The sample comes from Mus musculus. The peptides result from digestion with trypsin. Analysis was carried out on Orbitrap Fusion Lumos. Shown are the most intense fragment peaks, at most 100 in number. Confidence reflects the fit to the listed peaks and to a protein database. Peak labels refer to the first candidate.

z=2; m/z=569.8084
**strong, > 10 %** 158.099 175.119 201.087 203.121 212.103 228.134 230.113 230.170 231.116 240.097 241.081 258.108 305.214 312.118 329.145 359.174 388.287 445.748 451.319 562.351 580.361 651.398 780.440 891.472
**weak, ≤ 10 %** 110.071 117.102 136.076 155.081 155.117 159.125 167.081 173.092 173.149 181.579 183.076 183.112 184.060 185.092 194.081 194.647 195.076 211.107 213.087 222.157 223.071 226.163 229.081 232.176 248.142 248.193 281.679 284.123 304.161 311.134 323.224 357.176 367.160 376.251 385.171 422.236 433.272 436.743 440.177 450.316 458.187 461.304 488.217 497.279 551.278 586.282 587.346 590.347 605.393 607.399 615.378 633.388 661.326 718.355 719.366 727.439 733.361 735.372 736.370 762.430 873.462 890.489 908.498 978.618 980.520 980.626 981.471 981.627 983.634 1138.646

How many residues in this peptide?
7 amino acid residues.

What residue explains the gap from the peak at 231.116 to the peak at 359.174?
The match is glutamine (Q): gap 128.058, residue mass 128.059.

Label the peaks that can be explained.
203.121 a2, 451.319 y1, 651.398 y3, 580.361 y2, 780.440 y4, 258.108 QE internal, 562.351 y2-H2O, 445.748 y5-H2O^2, 231.116 b2, 359.174 b3, 305.214 tag ion, 240.097 QE-H2O internal, 230.113 QE-CO internal, 228.134 VQ internal, 201.087 EA internal, 891.472 y5-NH3, 329.145 QEA internal, 311.134 QEA-H2O internal, 762.430 y4-H2O, 173.092 EA-CO internal, 357.176 VQE internal, 908.498 y5, 633.388 y3-H2O, 488.217 b4, 183.076 EA-H2O internal, 458.187 QEAE internal, 890.489 y5-H2O

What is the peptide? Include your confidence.
MVQEAEK[+304.2071] (98%)